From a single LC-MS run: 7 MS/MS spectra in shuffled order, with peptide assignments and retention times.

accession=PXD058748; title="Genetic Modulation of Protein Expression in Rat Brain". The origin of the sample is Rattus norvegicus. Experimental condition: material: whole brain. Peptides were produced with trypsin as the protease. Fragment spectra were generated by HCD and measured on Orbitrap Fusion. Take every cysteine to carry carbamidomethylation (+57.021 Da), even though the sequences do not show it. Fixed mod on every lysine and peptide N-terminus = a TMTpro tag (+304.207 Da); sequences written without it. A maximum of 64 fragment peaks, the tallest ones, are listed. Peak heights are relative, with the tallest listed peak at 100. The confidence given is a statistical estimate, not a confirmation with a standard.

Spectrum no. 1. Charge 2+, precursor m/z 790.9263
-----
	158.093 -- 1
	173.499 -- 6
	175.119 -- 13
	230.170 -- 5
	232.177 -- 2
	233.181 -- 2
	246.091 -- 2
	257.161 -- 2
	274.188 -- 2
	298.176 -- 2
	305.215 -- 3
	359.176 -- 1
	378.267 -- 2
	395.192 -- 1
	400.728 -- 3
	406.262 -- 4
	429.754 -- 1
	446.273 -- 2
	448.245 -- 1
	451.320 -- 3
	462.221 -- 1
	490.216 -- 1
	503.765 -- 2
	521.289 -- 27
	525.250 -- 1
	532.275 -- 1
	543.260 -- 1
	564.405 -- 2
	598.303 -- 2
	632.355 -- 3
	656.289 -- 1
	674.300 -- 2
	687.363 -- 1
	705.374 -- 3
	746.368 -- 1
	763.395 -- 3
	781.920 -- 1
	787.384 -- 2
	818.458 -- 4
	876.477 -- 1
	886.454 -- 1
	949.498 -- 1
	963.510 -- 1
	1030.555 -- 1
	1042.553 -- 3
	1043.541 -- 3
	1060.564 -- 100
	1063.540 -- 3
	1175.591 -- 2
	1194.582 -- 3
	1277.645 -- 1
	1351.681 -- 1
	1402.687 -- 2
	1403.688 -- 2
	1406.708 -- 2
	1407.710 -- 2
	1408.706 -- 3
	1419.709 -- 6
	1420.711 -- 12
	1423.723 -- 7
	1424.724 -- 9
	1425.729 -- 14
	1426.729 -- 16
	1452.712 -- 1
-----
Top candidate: TDPSIMGGMIVR
Confidence in the match: secure
Matched peaks: 158.093 y_1-NH3 | 175.119 y_1 | 246.091 internal MGG | 257.161 y_2-NH3 | 274.188 y_2 | 298.176 internal PSI | 305.215 intact tag | 359.176 internal IMGG | 378.267 a_1 | 406.262 b_1 | 521.289 b_2 | 543.260 internal PSIMGG | 632.355 y_6 | 687.363 b_4-H2O | 705.374 b_4 | 746.368 y_7-NH3 | 763.395 y_7 | 781.920 precursor-H2O++ | 818.458 b_5 | 876.477 y_8 | 949.498 b_6 | 963.510 y_9 | 1042.553 y_10-H2O | 1043.541 y_10-NH3 | 1060.564 y_10 | 1063.540 b_8 | 1175.591 y_11 | 1194.582 b_9
RT: 70.0 min

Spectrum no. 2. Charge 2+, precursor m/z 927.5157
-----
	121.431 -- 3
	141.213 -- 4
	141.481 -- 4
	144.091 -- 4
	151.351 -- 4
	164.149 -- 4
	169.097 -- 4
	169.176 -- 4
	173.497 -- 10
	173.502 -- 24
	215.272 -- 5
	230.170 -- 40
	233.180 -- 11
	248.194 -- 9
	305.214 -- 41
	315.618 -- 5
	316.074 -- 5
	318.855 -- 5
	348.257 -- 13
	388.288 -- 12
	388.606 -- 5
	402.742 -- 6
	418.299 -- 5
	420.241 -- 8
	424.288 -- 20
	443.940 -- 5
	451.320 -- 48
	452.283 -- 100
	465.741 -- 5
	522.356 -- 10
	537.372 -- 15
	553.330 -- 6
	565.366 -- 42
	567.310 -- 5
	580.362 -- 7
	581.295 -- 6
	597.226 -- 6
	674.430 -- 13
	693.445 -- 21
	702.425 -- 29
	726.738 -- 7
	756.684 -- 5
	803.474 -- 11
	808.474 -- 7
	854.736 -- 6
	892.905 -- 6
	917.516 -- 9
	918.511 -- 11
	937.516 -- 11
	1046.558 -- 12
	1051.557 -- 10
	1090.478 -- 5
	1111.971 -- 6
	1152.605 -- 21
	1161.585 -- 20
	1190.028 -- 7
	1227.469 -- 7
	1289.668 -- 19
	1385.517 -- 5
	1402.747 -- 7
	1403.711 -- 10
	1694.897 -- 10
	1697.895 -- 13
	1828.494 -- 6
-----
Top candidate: FIHTNEDLEK
Confidence in the match: secure
Matched peaks: 305.214 intact tag | 424.288 a_1 | 451.320 y_1 | 452.283 b_1 | 537.372 a_2 | 565.366 b_2 | 580.362 y_2 | 581.295 b_7++ | 674.430 a_3 | 693.445 y_3 | 702.425 b_3 | 803.474 b_4 | 808.474 y_4 | 917.516 b_5 | 918.511 precursor-H2O++ | 937.516 y_5 | 1046.558 b_6 | 1051.557 y_6 | 1152.605 y_7 | 1161.585 b_7 | 1289.668 y_8 | 1402.747 y_9 | 1403.711 b_9
RT: 51.7 min

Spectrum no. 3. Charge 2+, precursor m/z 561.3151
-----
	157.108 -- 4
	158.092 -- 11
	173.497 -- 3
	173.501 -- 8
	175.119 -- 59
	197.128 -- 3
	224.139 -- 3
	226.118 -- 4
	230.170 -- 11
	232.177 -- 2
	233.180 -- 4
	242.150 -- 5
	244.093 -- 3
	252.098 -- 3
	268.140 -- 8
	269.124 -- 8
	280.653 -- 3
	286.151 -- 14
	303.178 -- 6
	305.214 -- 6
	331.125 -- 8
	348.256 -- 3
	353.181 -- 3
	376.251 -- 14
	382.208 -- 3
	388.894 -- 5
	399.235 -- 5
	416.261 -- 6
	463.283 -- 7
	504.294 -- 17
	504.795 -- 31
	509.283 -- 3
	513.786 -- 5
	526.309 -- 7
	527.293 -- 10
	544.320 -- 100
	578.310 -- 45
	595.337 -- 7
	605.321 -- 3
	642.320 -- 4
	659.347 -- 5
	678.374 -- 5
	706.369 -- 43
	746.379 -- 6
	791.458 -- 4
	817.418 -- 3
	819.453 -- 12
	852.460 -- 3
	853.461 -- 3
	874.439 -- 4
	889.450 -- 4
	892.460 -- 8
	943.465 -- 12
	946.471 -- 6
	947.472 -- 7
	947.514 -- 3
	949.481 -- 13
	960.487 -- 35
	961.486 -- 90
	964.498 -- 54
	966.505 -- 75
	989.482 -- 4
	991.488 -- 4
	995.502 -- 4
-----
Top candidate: ASDQLQR
Confidence in the match: secure
Matched peaks: 157.108 y_1-H2O | 158.092 y_1-NH3 | 175.119 y_1 | 242.150 internal QL | 244.093 internal DQ | 286.151 y_2-NH3 | 303.178 y_2 | 305.214 intact tag | 331.125 internal SDQ | 348.256 a_1 | 376.251 b_1 | 399.235 y_3-NH3 | 416.261 y_3 | 463.283 b_2 | 526.309 y_4-H2O | 527.293 y_4-NH3 | 544.320 y_4 | 578.310 b_3 | 642.320 y_5-NH3 | 659.347 y_5 | 678.374 a_4 | 706.369 b_4 | 746.379 y_6 | 791.458 a_5 | 819.453 b_5 | 947.514 b_6
RT: 14.9 min

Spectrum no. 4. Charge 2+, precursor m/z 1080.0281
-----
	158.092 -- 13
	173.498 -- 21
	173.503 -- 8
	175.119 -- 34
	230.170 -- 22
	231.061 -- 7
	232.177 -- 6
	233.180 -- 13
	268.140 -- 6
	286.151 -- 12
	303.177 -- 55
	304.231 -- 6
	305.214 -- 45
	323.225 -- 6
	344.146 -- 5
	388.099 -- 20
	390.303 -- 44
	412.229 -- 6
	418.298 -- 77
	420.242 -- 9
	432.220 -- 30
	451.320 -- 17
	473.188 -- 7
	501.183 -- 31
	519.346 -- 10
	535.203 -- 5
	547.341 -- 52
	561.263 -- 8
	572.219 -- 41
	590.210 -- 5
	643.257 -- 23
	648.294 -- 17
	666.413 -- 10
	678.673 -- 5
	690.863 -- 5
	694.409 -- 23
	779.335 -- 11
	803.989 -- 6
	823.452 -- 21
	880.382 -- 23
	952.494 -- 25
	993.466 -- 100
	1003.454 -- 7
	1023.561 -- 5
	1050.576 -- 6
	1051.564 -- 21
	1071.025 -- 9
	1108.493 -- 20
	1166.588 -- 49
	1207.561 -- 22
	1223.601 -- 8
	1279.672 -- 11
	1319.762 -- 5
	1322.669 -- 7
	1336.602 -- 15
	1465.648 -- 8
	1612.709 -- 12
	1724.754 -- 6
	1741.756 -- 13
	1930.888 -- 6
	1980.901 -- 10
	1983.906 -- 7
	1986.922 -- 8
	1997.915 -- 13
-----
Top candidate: IEFEEVDITMSEEQR
Confidence in the match: secure
Matched peaks: 158.092 y_1-NH3 | 175.119 y_1 | 286.151 y_2-NH3 | 303.177 y_2 | 305.214 intact tag | 344.146 internal EVD | 390.303 a_1 | 418.298 b_1 | 432.220 y_3 | 473.188 internal EEVD | 519.346 a_2 | 535.203 internal EFEE | 547.341 b_2 | 561.263 y_4 | 648.294 y_5 | 666.413 a_3 | 694.409 b_3 | 779.335 y_6 | 823.452 b_4 | 880.382 y_7 | 952.494 b_5 | 993.466 y_8 | 1023.561 a_6 | 1051.564 b_6 | 1071.025 precursor-H2O++ | 1108.493 y_9 | 1166.588 b_7 | 1207.561 y_10 | 1279.672 b_8 | 1336.602 y_11 | 1465.648 y_12 | 1612.709 y_13 | 1741.756 y_14
RT: 88.4 min

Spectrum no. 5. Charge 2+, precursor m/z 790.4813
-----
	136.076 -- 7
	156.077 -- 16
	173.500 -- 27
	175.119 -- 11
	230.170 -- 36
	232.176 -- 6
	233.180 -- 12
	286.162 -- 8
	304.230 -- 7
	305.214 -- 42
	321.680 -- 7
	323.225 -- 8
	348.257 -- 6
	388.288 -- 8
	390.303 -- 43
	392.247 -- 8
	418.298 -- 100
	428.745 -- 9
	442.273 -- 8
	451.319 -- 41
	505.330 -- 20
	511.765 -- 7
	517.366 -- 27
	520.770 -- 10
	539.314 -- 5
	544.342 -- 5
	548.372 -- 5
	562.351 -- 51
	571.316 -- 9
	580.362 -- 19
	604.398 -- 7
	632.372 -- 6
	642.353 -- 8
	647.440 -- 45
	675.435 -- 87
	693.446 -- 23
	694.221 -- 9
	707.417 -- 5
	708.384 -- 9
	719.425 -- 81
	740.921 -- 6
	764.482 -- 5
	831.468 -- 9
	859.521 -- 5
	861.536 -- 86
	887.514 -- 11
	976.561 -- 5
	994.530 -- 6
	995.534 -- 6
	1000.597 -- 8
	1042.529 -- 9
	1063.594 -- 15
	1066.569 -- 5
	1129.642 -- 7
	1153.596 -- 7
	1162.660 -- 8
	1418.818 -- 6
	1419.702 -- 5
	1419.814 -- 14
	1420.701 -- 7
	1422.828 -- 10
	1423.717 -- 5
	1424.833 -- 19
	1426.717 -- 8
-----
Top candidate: LVSDPALEK
Confidence in the match: secure
Matched peaks: 305.214 intact tag | 390.303 a_1 | 418.298 b_1 | 451.319 y_1 | 517.366 b_2 | 562.351 y_2-H2O | 580.362 y_2 | 604.398 b_3 | 675.435 y_3-H2O | 693.446 y_3 | 719.425 b_4 | 764.482 y_4 | 859.521 a_6 | 861.536 y_5 | 887.514 b_6 | 976.561 y_6 | 1000.597 b_7 | 1063.594 y_7 | 1129.642 b_8 | 1162.660 y_8
RT: 61.7 min

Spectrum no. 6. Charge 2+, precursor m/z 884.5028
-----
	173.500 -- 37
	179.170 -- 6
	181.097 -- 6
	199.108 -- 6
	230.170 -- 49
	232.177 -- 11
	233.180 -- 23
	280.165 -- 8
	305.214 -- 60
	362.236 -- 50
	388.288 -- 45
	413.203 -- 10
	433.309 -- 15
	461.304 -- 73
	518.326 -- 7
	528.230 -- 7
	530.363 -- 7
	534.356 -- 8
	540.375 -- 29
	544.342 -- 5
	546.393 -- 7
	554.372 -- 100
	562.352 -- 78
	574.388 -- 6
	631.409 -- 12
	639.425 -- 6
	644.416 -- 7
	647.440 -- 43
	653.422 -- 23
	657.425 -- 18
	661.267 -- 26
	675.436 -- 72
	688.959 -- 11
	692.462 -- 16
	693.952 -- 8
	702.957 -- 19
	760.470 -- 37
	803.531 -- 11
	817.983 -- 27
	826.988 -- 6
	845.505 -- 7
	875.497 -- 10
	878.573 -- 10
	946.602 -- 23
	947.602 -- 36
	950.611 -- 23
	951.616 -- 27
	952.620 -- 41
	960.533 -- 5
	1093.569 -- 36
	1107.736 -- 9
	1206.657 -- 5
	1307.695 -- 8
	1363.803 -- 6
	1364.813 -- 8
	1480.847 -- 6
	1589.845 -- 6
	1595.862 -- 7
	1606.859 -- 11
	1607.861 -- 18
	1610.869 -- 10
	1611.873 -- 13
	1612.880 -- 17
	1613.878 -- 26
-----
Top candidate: GVTIKPTVDDD
Confidence in the match: secure
Matched peaks: 181.097 internal PT-H2O | 199.108 internal PT | 305.214 intact tag | 362.236 b_1 | 413.203 internal PTVD | 433.309 a_2 | 461.304 b_2 | 528.230 internal PTVDD | 530.363 internal KP | 534.356 a_3 | 544.342 b_3-H2O | 546.393 internal IK | 554.372 b_5++ | 562.352 b_3 | 631.409 internal KPT | 644.416 b_7-H2O++ | 647.440 a_4 | 653.422 b_7++ | 657.425 b_4-H2O | 661.267 y_6 | 675.436 b_4 | 693.952 b_8-H2O++ | 702.957 b_8++ | 760.470 b_9++ | 817.983 b_10++ | 875.497 precursor-H2O++ | 1093.569 y_7 | 1107.736 b_5 | 1206.657 y_8 | 1307.695 y_9
RT: 50.3 min

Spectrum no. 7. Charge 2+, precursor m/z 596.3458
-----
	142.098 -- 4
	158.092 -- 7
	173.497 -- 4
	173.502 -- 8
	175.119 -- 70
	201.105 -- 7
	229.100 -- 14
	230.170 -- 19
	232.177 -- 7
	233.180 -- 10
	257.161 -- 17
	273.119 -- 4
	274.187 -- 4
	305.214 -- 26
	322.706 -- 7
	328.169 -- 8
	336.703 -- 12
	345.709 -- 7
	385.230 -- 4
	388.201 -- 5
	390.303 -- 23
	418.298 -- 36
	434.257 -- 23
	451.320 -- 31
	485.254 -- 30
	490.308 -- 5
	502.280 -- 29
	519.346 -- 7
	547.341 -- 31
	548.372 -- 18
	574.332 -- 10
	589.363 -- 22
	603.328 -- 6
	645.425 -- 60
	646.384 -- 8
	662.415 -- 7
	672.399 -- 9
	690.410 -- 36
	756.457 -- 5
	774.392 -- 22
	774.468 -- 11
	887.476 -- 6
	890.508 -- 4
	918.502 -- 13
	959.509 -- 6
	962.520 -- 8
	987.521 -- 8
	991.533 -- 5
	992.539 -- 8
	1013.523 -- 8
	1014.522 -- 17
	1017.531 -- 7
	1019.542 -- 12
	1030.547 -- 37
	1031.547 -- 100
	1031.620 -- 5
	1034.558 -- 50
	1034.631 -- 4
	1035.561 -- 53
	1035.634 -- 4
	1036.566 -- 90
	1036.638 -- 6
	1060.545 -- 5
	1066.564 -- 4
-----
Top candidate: IGNTPMVR
Confidence in the match: secure
Matched peaks: 158.092 y_1-NH3 | 175.119 y_1 | 257.161 y_2-NH3 | 273.119 internal GNT | 274.187 y_2 | 305.214 intact tag | 328.169 internal PMV | 388.201 y_3-NH3 | 390.303 a_1 | 418.298 b_1 | 485.254 y_4-NH3 | 502.280 y_4 | 589.363 b_3 | 603.328 y_5 | 662.415 a_4 | 672.399 b_4-H2O | 690.410 b_4 | 774.392 y_7 | 890.508 a_6 | 918.502 b_6
RT: 35.8 min